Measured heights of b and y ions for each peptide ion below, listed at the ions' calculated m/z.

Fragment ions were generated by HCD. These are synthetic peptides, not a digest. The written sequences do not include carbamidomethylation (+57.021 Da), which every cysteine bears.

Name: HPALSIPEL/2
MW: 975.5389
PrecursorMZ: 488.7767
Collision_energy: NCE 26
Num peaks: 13
132.102 22 y1
235.119 17 b2
261.145 5 y2
306.156 1 b3
310.182 2 b6^2+
358.197 100 y3
358.708 7 b7^2+
419.240 6 b4
423.229 1 b8^2+
506.272 13 b5
619.356 97 b6
716.409 1 b7
845.452 35 b8

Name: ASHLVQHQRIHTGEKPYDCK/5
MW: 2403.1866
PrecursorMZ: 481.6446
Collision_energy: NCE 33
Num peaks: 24
147.113 17 y1
159.076 18 b2
296.135 28 b3
307.143 100 y2
341.647 45 y5^2+
387.206 4 b7^2+
409.219 16 b4
422.170 27 y3
436.574 7 b11^3+
489.264 5 b13^3+
498.726 8 y8^2+
508.288 16 b5
529.286 7 b9^2+
532.278 5 b14^3+
544.603 15 y13^3+
549.250 17 y9^2+
574.976 7 b15^3+
585.234 30 y4
590.290 29 y14^3+
632.976 6 y15^3+
654.358 9 b11^2+
665.999 16 y16^3+
682.286 55 y5
703.693 8 y17^3+

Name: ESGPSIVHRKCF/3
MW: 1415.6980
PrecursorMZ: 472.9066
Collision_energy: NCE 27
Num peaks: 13
166.086 23 y1
217.082 5 b2
374.190 9 y5^2+
423.724 36 y6^2+
480.266 25 y7^2+
523.782 71 y8^2+
572.308 82 y9^2+
600.819 100 y10^2+
610.313 8 y4
644.335 26 y11^2+
747.372 17 y5
846.440 8 y6
959.524 6 y7

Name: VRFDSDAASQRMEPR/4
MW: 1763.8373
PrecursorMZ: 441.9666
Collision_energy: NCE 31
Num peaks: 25
175.119 13 y1
256.177 12 b2
259.640 5 b4^2+
272.172 83 y2
303.156 4 b5^2+
344.682 2 y5^2+
360.669 6 b6^2+
396.188 2 b7^2+
401.214 3 y3
403.245 3 b3
408.711 11 y6^2+
452.227 97 y7^2+
487.745 100 y8^2+
518.272 33 b4
523.264 72 y9^2+
532.255 5 y4
555.930 4 y14^3+
580.777 22 y10^2+
605.304 15 b5
624.294 4 y11^2+
681.807 1 y12^2+
720.331 52 b6
747.344 2 b13^2+
791.368 11 b7
862.405 1 b8

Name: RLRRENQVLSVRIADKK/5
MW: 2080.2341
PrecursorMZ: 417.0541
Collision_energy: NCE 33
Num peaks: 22
147.113 100 y1
237.817 13 b5^3+
275.208 41 y2
275.832 15 b6^3+
291.701 18 b4^2+
318.518 52 b7^3+
351.541 45 b8^3+
356.222 5 b5^2+
389.235 34 b9^3+
413.244 41 b6^2+
418.246 23 b10^3+
451.269 7 b11^3+
458.782 17 y8^2+
461.272 6 y4
477.273 39 b7^2+
503.302 24 b12^3+
515.324 13 y9^2+
526.807 21 b8^2+
564.676 12 b14^3+
574.356 6 y5
583.349 26 b9^2+
603.018 86 b15^3+